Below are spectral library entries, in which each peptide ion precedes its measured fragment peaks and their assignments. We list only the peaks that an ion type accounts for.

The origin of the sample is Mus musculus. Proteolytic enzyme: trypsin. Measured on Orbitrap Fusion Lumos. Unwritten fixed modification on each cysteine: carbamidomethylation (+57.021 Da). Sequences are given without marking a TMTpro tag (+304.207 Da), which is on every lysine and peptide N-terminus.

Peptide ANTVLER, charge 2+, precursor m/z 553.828
112.087:6 <immonium R-NH3>; 158.092:16 <y1-NH3>; 175.119:100 <y1>; 287.134:9 <y2-NH3>; 297.155:6 <internal NTV-H2O>; 304.161:6 <y2>; 305.214:27 <whole tag>; 315.166:6 <internal NTV>;
348.256:6 <a1>; 376.251:19 <b1>; 400.218:8 <y3-NH3>; 417.245:7 <y3>; 490.293:17 <b2>; 516.312:8 <y4>; 563.346:6 <a3>; 573.331:11 <b3-H2O>;
591.341:39 <b3>; 617.360:7 <y5>; 662.414:7 <a4>; 690.409:25 <b4>; 714.377:6 <y6-NH3>; 731.402:5 <y6>; 803.493:6 <b5>
Probability: 99%

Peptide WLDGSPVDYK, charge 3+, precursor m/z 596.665
136.075:26 <immonium Y>; 305.214:43 <whole tag>; 312.155:30 <internal PVD>; 451.319:100 <y1>; 463.269:6 <y5 2+>; 463.298:12 <a1>; 491.293:45 <b1>; 604.377:26 <b2>;
614.382:45 <y2>; 719.404:30 <b3>; 729.409:73 <y3>; 776.425:35 <b4>; 828.477:18 <y4>; 835.462:28 <a5>; 845.446:48 <b5-H2O>; 863.456:53 <b5>;
925.527:6 <y5>
Probability: 99%

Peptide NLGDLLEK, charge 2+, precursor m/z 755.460
286.139:10 <internal LGD>; 305.214:48 <whole tag>; 391.262:9 <a1>; 419.257:56 <b1>; 451.319:76 <y1>; 504.345:15 <a2>; 532.340:17 <b2>; 562.350:7 <y2-H2O>;
580.361:27 <y2>; 589.362:10 <b3>; 687.360:6 <b4-NH3>; 693.446:25 <y3>; 704.388:100 <b4>; 789.477:6 <a5>; 806.529:26 <y4>; 817.472:46 <b5>;
921.555:5 <y5>; 930.554:29 <b6>; 978.577:15 <y6>; 1031.604:4 <a7>; 1059.596:24 <b7>; 1091.659:8 <y7>
Probability: 99%

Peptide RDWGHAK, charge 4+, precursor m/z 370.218
110.071:100 <immonium H>; 159.091:11 <immonium W>; 305.214:44 <whole tag>; 451.319:63 <y1>; 522.357:20 <y2>; 559.315:14 <b2-NH3>; 576.342:33 <b2>; 734.427:5 <a3>;
762.421:5 <b3>; 791.448:34 <a4>; 802.415:6 <b4-NH3>; 819.443:38 <b4>; 928.506:39 <a5>; 956.501:18 <b5>
Probability: 99%

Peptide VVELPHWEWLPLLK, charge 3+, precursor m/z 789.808
110.071:17 <immonium H>; 159.091:19 <immonium W>; 183.148:9 <internal LP-CO>; 201.123:7 <internal VE-CO>; 207.123:14 <internal PH-CO>; 211.143:8 <internal LP>; 229.117:5 <internal VE>; 235.118:11 <internal PH>;
305.214:30 <whole tag>; 316.128:5 <internal WE>; 376.287:7 <a1>; 404.282:26 <b1>; 451.319:78 <y1>; 503.350:14 <b2>; 550.240:7 <internal PHWE>; 564.403:33 <y2>;
604.397:5 <a3>; 632.392:65 <b3>; 677.487:11 <y3>; 717.480:9 <a4>; 745.476:100 <b4>; 774.539:73 <y4>; 887.623:10 <y5>; 951.592:21 <a6>;
979.587:67 <b6>; 1073.702:5 <y6>; 1137.669:9 <a7>; 1165.662:18 <b7>; 1266.713:9 <a8>; 1294.709:58 <b8>; 1452.794:5 <a9>; 1480.788:8 <b9>;
1593.871:5 <b10>
Probability: 99%